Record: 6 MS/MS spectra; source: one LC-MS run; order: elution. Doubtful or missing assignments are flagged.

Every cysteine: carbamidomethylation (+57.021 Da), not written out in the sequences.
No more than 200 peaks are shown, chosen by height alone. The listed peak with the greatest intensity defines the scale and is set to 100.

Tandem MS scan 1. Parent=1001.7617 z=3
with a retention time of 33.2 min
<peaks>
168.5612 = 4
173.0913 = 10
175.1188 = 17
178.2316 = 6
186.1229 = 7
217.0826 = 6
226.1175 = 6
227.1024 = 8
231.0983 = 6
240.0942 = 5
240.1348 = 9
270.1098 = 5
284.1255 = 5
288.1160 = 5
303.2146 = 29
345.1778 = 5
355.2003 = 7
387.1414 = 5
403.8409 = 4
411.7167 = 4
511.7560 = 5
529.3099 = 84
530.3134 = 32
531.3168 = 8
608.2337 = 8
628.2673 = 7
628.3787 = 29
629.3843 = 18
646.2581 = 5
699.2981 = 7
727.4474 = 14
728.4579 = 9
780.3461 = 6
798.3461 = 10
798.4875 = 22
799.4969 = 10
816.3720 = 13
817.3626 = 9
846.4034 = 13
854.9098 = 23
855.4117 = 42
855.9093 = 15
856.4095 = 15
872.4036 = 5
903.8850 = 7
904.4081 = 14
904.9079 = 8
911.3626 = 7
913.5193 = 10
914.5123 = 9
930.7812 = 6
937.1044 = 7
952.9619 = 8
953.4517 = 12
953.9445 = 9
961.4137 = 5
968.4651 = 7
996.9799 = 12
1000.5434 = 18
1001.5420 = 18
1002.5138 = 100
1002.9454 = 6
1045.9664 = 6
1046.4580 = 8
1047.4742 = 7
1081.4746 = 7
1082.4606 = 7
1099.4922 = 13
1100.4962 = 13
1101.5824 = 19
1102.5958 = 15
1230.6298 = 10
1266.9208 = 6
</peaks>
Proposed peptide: EN(+0.98)GKSEAVGPEPGS(+79.97)S(+79.97)GEETSDAVVPEKR (90%)
Cleavages seen: 12 of 27
Labelled peaks:
y1: 175.12
y2: 303.21
y4: 529.31
y5: 628.38
y6: 727.45
y7: 798.49
y8: 913.52
y10: 1101.58
y11: 1230.63
b6: 646.26
b8: 816.37
b11: 1099.49
y17-H3PO4(2+): 903.89
b6-H2O: 628.27
b7-H2O: 699.30
b11-H2O: 1081.47
b11-NH3: 1082.46
a2: 217.08
internal GK: 186.12
internal PE: 227.10
internal ET: 231.10
internal GPE: 284.13
internal KSE: 345.18
internal PEK: 355.20
y4 iso1: 530.31
y4 iso2: 531.32
y5 iso1: 629.38
y7 iso1: 799.50
b11 iso1: 1100.50

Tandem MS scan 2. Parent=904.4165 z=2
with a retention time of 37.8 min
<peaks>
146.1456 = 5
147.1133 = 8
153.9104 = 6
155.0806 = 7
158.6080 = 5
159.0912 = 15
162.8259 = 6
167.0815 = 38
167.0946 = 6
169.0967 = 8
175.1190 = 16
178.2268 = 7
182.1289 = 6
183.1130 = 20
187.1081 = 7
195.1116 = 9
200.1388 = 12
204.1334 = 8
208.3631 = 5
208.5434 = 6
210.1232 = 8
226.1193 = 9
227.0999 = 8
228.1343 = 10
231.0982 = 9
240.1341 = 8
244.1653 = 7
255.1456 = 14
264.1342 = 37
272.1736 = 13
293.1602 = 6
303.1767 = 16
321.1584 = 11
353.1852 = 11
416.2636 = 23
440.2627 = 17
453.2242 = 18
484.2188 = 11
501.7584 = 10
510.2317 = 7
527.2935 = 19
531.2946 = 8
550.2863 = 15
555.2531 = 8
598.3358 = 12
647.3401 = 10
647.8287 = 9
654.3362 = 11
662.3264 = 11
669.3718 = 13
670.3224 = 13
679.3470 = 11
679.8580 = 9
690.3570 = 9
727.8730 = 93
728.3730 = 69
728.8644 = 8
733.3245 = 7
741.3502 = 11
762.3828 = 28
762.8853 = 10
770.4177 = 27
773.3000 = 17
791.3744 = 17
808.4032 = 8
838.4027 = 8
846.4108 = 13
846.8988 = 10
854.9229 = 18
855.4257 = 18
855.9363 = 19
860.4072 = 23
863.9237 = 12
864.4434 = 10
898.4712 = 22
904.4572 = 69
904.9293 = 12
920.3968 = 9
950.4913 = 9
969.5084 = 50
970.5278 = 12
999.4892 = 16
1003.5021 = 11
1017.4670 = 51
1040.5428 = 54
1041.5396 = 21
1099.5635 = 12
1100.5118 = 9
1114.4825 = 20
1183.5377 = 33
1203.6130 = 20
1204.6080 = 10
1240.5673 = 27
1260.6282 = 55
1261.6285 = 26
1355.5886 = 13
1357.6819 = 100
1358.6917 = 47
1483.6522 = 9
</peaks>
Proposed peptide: SVS(+79.97)PPGYAAQTAASPAPR (90%)
Cleavages seen: 15 of 17 | Species: Mus musculus
Labelled peaks:
y1: 175.12
y2: 272.17
y4: 440.26
y5: 527.29
y6: 598.34
y7: 669.37
y8: 770.42
y9: 898.47
y10: 969.51
y11: 1040.54
y12: 1203.61
y13: 1260.63
y14: 1357.68
y14(2+): 679.35
y15(2+): 727.87
b2: 187.11
y2-NH3: 255.15
y16-H3PO4(2+): 762.38
b2-H2O: 169.10
b4-H3PO4: 353.19
b7-H3PO4: 670.32
b8-H3PO4: 741.35
internal PG: 155.08
internal PP: 195.11
y15(2+) iso1: 728.37
y16-H3PO4(2+) iso1: 762.89
y11 iso1: 1041.54
y12 iso1: 1204.61
y13 iso1: 1261.63
y14 iso1: 1358.69

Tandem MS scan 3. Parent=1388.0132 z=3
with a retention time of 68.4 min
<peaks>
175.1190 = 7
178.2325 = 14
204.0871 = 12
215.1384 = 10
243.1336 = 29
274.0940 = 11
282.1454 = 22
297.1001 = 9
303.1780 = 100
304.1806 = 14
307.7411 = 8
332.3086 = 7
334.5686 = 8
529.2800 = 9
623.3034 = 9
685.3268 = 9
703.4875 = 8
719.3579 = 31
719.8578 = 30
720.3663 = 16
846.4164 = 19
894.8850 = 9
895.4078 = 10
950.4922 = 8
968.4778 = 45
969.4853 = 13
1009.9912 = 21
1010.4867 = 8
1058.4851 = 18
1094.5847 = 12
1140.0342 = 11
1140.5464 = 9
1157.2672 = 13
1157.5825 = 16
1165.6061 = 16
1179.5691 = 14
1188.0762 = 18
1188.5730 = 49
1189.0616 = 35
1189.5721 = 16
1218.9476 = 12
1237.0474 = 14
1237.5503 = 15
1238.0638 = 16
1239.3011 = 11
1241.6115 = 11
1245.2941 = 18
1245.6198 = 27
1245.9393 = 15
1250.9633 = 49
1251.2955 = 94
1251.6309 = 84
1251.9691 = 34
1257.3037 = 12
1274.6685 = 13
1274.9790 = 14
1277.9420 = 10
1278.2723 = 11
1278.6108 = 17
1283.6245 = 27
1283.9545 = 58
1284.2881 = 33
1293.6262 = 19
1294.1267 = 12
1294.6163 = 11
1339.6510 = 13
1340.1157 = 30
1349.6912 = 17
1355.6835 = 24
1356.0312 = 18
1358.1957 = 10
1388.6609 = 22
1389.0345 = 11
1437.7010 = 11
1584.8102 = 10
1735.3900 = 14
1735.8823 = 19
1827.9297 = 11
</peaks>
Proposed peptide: LEAPPSPSLGSGLGSKPLPPYPTEPSS(+79.97)PERSPPSPATDQR isolated at M+1 (50%) / none of these (50%)
Labelled peaks:
y1: 175.12
y2: 303.18
y9: 968.48
y13: 1437.70
y13(2+): 719.36
y16(2+): 894.89
y19(2+): 1058.49
y22(2+): 1237.05
b2: 243.13
y22-H3PO4(2+): 1188.08
a2: 215.14
internal PPS: 282.15
y2 iso1: 304.18
y13(2+) iso1: 719.86
y9 iso1: 969.49
y22-H3PO4(2+) iso1: 1188.57
y22(2+) iso1: 1237.55

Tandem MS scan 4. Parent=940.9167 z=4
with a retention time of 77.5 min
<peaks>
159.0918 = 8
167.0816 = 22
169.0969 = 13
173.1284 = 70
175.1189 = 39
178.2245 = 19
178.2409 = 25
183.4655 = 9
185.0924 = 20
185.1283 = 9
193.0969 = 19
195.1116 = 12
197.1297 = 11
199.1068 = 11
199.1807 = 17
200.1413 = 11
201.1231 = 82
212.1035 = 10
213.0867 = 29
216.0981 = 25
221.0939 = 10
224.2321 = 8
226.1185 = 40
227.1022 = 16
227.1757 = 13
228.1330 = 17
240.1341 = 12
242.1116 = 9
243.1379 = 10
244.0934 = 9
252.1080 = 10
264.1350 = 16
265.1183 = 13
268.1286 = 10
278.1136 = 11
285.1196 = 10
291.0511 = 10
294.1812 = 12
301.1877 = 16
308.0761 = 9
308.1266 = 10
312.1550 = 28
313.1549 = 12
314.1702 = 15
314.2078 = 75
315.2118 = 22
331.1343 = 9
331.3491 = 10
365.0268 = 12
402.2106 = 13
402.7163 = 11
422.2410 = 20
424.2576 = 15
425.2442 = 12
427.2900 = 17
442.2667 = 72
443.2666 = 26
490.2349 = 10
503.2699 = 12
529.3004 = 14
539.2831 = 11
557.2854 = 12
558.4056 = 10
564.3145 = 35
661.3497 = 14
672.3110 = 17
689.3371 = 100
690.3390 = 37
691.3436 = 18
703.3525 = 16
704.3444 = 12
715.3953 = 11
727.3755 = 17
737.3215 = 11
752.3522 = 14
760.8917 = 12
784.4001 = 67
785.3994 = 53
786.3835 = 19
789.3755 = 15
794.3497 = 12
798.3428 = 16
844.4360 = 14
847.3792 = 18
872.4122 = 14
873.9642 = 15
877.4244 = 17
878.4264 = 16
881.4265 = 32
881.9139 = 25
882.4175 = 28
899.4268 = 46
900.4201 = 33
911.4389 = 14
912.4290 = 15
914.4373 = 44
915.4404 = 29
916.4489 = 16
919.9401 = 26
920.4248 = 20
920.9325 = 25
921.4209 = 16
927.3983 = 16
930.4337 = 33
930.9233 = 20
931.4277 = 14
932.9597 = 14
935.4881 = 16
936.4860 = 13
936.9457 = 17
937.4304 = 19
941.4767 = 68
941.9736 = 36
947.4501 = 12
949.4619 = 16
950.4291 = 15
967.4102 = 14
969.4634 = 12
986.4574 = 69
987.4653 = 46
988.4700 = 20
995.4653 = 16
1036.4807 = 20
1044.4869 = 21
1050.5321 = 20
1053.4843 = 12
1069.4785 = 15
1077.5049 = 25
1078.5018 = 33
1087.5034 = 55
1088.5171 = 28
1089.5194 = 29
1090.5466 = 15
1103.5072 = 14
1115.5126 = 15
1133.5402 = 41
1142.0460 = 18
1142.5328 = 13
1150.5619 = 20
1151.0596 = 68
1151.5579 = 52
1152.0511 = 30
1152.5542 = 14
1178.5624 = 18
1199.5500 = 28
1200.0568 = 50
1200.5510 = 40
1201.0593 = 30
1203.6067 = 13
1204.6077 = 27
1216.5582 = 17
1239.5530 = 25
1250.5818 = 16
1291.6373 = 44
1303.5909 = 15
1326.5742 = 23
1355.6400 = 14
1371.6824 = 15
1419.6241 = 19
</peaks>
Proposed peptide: RPYTGNPQYTY(+79.97)NNWSPPVQSNETSN(+0.98)GYFLER (90%)
Cleavages seen: 14 of 30 | Species: Mus musculus
Labelled peaks:
y1: 175.12
y4: 564.31
y5: 727.38
y6: 784.40
y7: 899.43
y8: 986.46
y9: 1087.50
y10: 1216.56
y16(2+): 919.94
b6: 689.34
b7: 786.38
b8: 914.44
b9: 1077.50
b10: 1178.56
y7-H2O: 881.43
y9-H2O: 1069.48
b5-H2O: 557.29
b6-NH3: 672.31
a10: 1150.56
internal PPV: 294.18
internal PPVQ: 422.24
immonium W: 159.09
b6 iso1: 690.34
b6 iso2: 691.34
y6 iso1: 785.40
b8 iso1: 915.44
b8 iso2: 916.45
y8 iso1: 987.47
y8 iso2: 988.47
b9 iso1: 1078.50

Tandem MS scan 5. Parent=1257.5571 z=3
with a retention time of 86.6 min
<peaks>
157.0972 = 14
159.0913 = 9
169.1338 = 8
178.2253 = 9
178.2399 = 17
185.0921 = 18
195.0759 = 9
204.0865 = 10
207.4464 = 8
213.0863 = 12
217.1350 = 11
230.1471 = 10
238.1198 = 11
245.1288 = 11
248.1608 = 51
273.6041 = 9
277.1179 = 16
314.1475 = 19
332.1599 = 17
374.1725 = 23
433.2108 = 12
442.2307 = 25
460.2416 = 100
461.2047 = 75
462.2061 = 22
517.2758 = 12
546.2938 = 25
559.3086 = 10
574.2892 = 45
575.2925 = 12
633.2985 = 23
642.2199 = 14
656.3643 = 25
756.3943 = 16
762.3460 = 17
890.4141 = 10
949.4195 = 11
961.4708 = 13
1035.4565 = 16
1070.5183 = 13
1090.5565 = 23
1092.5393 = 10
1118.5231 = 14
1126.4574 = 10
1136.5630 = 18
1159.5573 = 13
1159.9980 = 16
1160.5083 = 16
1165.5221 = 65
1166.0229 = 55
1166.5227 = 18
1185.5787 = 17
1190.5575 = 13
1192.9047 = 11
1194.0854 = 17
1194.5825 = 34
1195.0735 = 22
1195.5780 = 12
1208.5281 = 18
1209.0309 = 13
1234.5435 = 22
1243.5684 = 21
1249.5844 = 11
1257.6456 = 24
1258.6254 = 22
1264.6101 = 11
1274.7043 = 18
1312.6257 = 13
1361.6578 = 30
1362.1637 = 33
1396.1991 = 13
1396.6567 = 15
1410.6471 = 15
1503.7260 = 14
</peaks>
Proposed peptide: SPFEIIS(+79.97)PPAS(+79.97)PPEMTGQRVPSAPGQES(+79.97)PVPDTK (85%) / none of these (15%)
Cleavages seen: 9 of 33 | Species: Mus musculus
Labelled peaks:
y2: 248.16
y4: 460.24
y5: 559.31
y6: 656.36
y11: 1234.54
b2: 185.09
b3: 332.16
b4: 461.20
b5: 574.29
y2-H2O: 230.15
y4-H2O: 442.23
y11-H3PO4: 1136.56
y23-H3PO4(2+): 1194.09
b3-H2O: 314.15
b7-H3PO4: 756.39
a2: 157.10
a4: 433.21
a5: 546.29
internal PD: 213.09
internal PF-CO: 217.14
internal PF: 245.13
internal FE: 277.12
internal PFE: 374.17
b4 iso1: 462.21
b5 iso1: 575.29
y23-H3PO4(2+) iso1: 1194.58

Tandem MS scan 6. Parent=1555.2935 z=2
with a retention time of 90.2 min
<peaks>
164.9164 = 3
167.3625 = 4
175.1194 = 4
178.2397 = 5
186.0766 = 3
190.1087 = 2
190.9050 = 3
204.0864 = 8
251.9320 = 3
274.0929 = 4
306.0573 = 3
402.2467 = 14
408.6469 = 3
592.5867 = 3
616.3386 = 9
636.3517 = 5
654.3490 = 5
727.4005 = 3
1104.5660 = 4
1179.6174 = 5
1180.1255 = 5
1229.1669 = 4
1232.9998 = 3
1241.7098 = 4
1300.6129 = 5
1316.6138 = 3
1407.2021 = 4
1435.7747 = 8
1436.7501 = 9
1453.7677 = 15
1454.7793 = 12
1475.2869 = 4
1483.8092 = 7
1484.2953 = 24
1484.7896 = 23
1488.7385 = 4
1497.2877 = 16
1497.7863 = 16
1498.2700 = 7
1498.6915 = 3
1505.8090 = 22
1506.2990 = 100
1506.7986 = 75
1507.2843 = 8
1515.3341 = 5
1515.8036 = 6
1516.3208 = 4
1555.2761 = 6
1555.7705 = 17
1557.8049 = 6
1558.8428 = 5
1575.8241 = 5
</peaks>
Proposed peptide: TPLENVPGNLS(+79.97)PIKDPDRLLQDVDINR isolated at M+1 (85%) / none of these (15%)
Cleavages seen: 7 of 26 | Species: Mus musculus
Labelled peaks:
y1: 175.12
y3: 402.25
y5: 616.34
y10: 1241.71
y12: 1453.77
y20(2+): 1179.62
b6: 654.35
y12-H2O: 1435.77
y12-NH3: 1436.75
b11-H3PO4: 1104.57
b15-H3PO4: 1557.80
prec-H3PO4(2+): 1505.81
y20(2+) iso1: 1180.13
y12 iso1: 1454.78
prec-H3PO4(2+) iso1: 1506.30
prec-H3PO4(2+) iso2: 1506.80

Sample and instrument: The sample material stems from Mus musculus. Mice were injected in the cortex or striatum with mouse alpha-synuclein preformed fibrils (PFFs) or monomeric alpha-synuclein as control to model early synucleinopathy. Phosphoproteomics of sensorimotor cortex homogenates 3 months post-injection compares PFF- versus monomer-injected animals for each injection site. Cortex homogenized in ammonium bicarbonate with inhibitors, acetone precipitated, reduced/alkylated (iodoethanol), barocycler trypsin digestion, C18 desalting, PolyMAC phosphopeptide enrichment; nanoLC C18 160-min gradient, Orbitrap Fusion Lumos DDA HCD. The sample: strain: C57; material: sensorimotor cortex homogenate; treatment: monomeric alpha-synuclein (control); time: 3 months post-injection; extract: phosphopeptide enrichment (PolyMAC). Peptides were generated by digestion with trypsin. Mass spectrometer Orbitrap Fusion Lumos, fragmentation HCD.